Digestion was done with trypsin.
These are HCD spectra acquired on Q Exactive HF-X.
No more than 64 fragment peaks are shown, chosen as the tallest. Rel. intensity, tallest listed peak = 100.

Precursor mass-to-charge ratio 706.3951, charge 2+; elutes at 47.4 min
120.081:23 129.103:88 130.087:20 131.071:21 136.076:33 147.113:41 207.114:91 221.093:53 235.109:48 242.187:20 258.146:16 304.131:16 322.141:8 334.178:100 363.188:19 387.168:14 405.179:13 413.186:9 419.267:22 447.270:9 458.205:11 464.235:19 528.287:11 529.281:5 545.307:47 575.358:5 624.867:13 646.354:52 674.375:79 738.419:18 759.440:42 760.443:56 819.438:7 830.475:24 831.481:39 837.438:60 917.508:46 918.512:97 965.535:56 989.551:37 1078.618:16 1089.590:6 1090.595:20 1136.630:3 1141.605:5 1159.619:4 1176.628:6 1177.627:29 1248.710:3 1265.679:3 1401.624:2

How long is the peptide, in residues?
Length: 12 residues.

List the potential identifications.
YGLIKYPLTSEK [almost certain, 99%]

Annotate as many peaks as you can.
y1 147.11; y3 363.19; y4 464.24; y6 674.38; y7 837.44; y8 965.54; y9 1078.62; y11(2+) 624.87; b2 221.09; b3 334.18; b5 575.36; b6 738.42; b10 1136.63; b11 1265.68; y1-H2O 129.10; y1-NH3 130.09; y2-H2O 258.15; Imm-Y 136.08

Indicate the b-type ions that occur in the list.
b2, b3, b5, b6, b10 and b11.

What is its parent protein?
60S ribosomal protein L23 (PF3D7_1323400, Q8IE82), residues 108 to 119.

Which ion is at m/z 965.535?
Peak at m/z 965.535, assigned y8: the last 8 residues (KYPLTSEK), charge 1+.